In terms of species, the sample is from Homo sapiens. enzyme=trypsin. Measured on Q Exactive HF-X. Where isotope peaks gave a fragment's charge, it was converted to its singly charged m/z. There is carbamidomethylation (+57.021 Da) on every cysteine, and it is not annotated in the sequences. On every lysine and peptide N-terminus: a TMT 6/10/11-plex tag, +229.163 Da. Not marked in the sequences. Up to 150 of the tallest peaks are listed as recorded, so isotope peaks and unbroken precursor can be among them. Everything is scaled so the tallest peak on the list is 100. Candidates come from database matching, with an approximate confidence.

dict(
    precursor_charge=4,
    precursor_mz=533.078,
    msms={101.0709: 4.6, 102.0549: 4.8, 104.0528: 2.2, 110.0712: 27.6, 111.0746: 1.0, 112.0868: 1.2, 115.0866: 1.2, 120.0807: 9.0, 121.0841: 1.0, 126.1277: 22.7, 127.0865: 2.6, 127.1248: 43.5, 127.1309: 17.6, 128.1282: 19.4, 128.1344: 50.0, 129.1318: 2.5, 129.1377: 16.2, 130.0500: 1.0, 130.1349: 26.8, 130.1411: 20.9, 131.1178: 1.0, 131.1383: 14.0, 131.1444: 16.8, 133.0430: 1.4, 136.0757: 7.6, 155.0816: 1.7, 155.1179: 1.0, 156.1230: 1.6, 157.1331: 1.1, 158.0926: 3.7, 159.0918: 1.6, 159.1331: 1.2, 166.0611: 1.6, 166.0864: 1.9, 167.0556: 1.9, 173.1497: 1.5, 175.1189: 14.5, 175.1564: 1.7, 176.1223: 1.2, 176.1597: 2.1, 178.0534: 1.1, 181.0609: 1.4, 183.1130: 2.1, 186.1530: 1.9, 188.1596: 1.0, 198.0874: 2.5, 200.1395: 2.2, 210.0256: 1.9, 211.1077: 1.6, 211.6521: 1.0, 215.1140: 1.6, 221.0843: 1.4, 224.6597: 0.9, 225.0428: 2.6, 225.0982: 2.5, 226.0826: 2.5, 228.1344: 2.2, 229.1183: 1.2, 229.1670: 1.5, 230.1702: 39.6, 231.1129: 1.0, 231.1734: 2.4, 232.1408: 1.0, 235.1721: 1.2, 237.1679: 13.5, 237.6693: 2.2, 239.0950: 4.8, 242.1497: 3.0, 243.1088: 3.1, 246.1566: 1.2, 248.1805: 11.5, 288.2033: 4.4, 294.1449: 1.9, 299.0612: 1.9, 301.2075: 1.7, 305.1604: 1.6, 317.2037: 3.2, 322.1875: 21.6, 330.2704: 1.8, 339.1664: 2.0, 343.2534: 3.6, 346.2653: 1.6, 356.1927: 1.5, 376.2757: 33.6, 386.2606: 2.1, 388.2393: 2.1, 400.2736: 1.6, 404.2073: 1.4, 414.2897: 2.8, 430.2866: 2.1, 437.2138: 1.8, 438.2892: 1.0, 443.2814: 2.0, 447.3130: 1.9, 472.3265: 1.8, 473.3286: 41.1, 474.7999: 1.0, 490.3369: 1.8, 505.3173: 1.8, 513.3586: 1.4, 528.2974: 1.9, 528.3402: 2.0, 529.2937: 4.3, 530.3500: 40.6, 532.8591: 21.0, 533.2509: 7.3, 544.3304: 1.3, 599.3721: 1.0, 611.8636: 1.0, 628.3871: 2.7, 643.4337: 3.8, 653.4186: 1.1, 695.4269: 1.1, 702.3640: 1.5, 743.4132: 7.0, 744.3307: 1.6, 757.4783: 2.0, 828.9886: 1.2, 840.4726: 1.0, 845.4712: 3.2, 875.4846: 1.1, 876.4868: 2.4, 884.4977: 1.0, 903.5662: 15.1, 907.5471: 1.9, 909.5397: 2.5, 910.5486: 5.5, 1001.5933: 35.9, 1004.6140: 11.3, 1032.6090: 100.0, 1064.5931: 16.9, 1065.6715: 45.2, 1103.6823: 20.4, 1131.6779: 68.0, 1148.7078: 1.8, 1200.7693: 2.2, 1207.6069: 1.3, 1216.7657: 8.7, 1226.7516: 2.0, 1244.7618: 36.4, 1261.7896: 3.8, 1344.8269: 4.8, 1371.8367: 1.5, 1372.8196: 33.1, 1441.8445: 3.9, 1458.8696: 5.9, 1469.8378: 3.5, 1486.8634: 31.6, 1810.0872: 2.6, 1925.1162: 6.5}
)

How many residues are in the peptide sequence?
Number of residues: 14.

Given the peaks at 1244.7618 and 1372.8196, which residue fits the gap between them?
Gap of 128.0578 observed, consistent with residue mass 128.0586 for glutamine (Q).

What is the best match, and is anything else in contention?
1. SATGKEVLQNLGPK: 0.99

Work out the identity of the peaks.
imm(Q) (101.0709), imm(E) (102.0549), tag reporter (126.1277), internal GP-CO (127.0865), tag reporter (127.1248), tag reporter (127.1309), tag reporter (128.1282), tag reporter (128.1344), tag reporter (129.1318), tag reporter (129.1377), tag reporter (130.1349), tag reporter (130.1411), tag reporter (131.1383), tag reporter (131.1444), internal GP (155.0816), internal NL-CO (200.1395), internal EV-H2O (211.1077), internal QN-CO (215.1140), internal NL (228.1344), internal EV (229.1183), cleaved tag (230.1702), cleaved tag iso1 (231.1734), y2^2 (237.1679), y2^2 iso1 (237.6693), internal LQ (242.1497), internal QN (243.1088), b1 (317.2037), internal LQN (356.1927), y1 (376.2757), b2 (388.2393), b5-H2O^2 (443.2814), y2 (473.3286), b4-H2O (528.2974), y3 (530.3500), internal GKE (544.3304), y4 (643.4337), y5 (757.4783), b12^2 (828.9886), b5 (903.5662), a6 (1004.6140), b6 (1032.6090), a7 (1103.6823), b7 (1131.6779), a8 (1216.7657), b8 (1244.7618), a9 (1344.8269), b9 (1372.8196), a10 (1458.8696), b10-NH3 (1469.8378), b10 (1486.8634)

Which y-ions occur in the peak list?
y1, y2, y3, y4 and y5.

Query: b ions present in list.
b1, b2, b5, b6, b7, b8, b9, b10 and b12.